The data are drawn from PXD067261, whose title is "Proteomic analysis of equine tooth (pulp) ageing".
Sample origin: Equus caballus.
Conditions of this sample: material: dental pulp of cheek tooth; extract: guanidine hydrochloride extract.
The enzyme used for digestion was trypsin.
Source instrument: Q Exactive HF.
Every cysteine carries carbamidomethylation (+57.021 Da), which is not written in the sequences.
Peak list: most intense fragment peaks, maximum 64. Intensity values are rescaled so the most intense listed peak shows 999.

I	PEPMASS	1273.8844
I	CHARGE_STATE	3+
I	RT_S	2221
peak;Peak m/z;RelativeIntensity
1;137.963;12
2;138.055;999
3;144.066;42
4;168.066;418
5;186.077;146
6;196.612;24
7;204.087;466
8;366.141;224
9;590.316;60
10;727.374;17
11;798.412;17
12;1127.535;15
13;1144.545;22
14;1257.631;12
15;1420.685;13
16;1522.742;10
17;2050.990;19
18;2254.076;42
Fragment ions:
590.316: y6
727.374: y7 +H
798.412: y8 +A
1144.545: y11 +CSV
1257.631: y12 +I
1420.685: y13 +Y
138.055: ox HexNAc fragment
144.066: ox HexNAc fragment
168.066: ox HexNAc-2H2O
186.077: ox HexNAc-H2O
204.087: ox HexNAc
366.141: ox HexHexNAc
2050.990: Y0
2254.076: Y1
ID: SSLNQTYICSVAHPASSTK, glycosylated (about 1769 Da of glycan, composition uncertain) 90%
Precursor neutral mass: 3818.631 Da